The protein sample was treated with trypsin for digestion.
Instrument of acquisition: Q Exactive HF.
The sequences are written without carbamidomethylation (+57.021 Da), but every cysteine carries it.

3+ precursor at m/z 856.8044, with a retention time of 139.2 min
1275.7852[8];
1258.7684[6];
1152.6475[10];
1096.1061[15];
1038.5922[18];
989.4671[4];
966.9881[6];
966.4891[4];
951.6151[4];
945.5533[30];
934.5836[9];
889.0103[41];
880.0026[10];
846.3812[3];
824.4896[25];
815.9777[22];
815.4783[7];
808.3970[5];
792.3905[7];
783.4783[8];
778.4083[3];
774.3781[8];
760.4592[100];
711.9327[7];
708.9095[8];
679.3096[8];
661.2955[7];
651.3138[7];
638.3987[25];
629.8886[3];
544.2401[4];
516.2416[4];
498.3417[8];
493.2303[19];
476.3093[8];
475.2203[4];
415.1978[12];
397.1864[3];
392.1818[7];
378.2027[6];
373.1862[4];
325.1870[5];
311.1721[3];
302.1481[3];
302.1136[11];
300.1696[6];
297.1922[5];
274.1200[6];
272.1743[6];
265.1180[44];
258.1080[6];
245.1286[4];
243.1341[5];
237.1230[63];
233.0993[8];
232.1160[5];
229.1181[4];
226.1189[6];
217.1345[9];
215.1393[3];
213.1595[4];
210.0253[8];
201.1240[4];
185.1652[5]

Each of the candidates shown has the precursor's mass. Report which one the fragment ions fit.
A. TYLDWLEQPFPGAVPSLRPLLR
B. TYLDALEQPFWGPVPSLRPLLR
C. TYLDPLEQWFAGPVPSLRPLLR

Best fit: A
How many b and y ions match? 18 for A, 9 for B and 12 for C.

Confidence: very strong, 99%
Assigned peaks: y14^2 760.4592, a2 237.1230, b2 265.1180, y16^2 889.0103, y17^2 945.5533, y15^2 824.4896, y12^2 638.3987, y15-17^2 815.9777, b4 493.2303, y18^2 1038.5922, y19^2 1096.1061, internal-LDW 415.1978, internal-DW 302.1136, y20^2 1152.6475, y16-18^2 880.0026, y8-17 934.5836, internal-PF-28 217.1345, y4 498.3417, y12 1275.7852, b5 679.3096, y8^2 476.3093, b6-18 774.3781, b5-18 661.2955, a5 651.3138, internal-YLD 392.1818, y13^2 711.9327, b6 792.3905, y15-18^2 815.4783, internal-EQ 258.1080, internal-WL 300.1696, b3 378.2027, internal-QP 226.1189, y12-17 1258.7684, internal-DW-28 274.1200, internal-WL-28 272.1743, internal-PGAV 325.1870, internal-LE 243.1341, y8 951.6151, internal-PF 245.1286, internal-LD 229.1181, internal-DWLE 544.2401, b4-18 475.2203, internal-SL 201.1240, internal-QPF 373.1862, internal-LE-28 215.1393, y12-17^2 629.8886, internal-FPG 302.1481